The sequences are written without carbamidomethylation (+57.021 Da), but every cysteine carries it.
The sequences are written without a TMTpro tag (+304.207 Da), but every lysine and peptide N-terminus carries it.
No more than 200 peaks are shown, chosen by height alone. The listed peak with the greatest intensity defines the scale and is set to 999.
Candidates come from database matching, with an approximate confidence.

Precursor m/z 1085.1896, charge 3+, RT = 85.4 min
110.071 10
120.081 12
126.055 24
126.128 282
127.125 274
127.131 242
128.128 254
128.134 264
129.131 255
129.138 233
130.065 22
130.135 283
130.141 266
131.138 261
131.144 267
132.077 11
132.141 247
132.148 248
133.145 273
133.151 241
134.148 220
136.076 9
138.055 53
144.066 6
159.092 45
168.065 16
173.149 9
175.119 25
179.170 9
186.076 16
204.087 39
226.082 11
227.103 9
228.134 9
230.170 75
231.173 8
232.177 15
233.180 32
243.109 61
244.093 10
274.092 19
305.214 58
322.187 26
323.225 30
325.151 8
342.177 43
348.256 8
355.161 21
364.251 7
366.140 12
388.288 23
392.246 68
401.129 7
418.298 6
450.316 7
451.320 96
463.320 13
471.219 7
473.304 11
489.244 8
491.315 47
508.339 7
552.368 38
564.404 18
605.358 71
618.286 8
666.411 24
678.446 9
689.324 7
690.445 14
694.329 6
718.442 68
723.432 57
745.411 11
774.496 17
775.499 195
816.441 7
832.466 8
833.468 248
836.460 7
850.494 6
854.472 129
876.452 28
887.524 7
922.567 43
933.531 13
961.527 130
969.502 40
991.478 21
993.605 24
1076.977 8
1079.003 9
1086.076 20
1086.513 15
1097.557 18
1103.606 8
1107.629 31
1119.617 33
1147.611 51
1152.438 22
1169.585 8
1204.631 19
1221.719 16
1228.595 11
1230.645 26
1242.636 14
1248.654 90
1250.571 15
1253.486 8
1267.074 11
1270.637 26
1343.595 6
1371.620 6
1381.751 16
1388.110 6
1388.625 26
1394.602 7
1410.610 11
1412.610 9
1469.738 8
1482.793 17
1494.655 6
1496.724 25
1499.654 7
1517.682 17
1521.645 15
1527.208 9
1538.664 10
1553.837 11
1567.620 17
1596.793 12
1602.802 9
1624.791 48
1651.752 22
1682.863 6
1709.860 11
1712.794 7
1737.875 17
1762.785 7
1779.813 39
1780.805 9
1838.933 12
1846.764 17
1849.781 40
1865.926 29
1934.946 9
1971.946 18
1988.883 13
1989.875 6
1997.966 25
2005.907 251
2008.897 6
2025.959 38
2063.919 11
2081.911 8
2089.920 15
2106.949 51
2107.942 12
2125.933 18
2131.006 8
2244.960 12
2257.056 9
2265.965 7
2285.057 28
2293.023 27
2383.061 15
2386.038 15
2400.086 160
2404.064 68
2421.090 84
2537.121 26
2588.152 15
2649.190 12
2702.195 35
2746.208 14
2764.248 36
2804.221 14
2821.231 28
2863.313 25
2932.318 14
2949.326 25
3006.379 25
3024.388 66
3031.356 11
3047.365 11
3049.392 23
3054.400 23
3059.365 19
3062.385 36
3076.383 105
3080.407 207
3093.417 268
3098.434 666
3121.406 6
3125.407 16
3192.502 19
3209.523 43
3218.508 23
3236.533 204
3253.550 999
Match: SVNLDQWTPEQIQCMQDMGNTK with a sodium ion in place of a proton (+21.982 Da) (unlocalised)
ID confidence: 90%
Protein: Small ArfGAP 1 (Smap1, A0ABK0L9X6)
Neutral mass: 3252.547 Da
Peak assignments: 126.128 [tag reporter], 127.125 [tag reporter], 127.131 [tag reporter], 128.128 [tag reporter], 128.134 [tag reporter], 129.131 [tag reporter], 129.138 [tag reporter], 130.135 [tag reporter], 130.141 [tag reporter], 131.138 [tag reporter], 131.144 [tag reporter], 132.141 [tag reporter], 132.148 [tag reporter], 133.145 [tag reporter], 133.151 [tag reporter], 134.148 [tag reporter], 159.092 [imm(W)], 305.214 [whole tag], 364.251 [a1], 392.246 [b1], 451.320 [y1], 463.320 [a2], 471.219 [int NLDQ], 473.304 [b2-18], 491.315 [b2], 552.368 [y2], 605.358 [b3], 618.286 [int PE(na)QIQ], 666.411 [y3], 690.445 [a4], 718.442 [b4], 723.432 [y4], 816.441 [b5-17], 833.468 [b5], 836.460 [y5-18], 854.472 [y5], 933.531 [a6], 961.527 [b6], 969.502 [y6], 1097.557 [y7], 1119.617 [a7], 1147.611 [b7], 1228.595 [y8], 1230.645 [b8-18], 1248.654 [b8], 1388.625 [y9], 1496.724 [b10], 1499.654 [y10-17], 1596.793 [a11], 1624.791 [b11], 1737.875 [b12], 1865.926 [b13], 1988.883 [y14-17], 1989.875 [y14-17 isotope], 1997.966 [a14], 2005.907 [y14], 2025.959 [b14], 2089.920 [y15-17], 2106.949 [y15], 2107.942 [y15 isotope], 2257.056 [a16], 2285.057 [b16], 2293.023 [y16], 2383.061 [b17-17], 2400.086 [b17], 2404.064 [y17-17], 2421.090 [y17], 2588.152 [b19], 2649.190 [y19], 2702.195 [b20], 2746.208 [y20-17], 3253.550 [prec]

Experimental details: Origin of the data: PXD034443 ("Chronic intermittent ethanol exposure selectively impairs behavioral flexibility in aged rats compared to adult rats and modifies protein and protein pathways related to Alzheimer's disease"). Taxon: Rattus norvegicus. Conditions of this sample: material: hippocampus; time: young adult (8 weeks old at start); tmt mix: ethanol gavage and water gavage rats; fraction: 24. Digest: trypsin. Instrument: Q Exactive HF.